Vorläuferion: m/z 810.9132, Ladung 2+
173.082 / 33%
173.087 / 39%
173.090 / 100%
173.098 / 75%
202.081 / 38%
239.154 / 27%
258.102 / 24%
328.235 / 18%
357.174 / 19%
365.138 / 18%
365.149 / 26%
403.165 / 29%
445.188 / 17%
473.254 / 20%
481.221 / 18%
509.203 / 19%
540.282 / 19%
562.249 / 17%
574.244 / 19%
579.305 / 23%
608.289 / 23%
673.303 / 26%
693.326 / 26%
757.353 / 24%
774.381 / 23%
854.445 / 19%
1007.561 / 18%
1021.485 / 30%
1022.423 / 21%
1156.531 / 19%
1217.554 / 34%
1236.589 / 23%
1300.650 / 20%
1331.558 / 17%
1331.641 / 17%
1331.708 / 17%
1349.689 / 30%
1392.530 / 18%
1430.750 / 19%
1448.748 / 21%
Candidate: SNYLTNVDDITLVPG (firm)
Monoisotopic mass: 1619.8043 Da; Precursor error: +4.7 ppm; Bond coverage: 8 of 14; Neutral mass: 1619.812 Da
Fragment annotation: 173.090 (y2), 202.081 (b2), 1349.689 (b12), 365.149 (b3), 693.326 (b6), 774.381 (b7-H2O), 1236.589 (b11), 579.305 (b5), 1448.748 (b13), 1022.423 (b9), 1430.750 (b13-H2O), 1331.641 (b12-H2O), 562.249 (b5-NH3)

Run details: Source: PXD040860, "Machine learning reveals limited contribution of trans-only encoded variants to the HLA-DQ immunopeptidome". organism=Homo sapiens. The samples were not digested with a protease. Instrument of acquisition: TripleTOF 5600.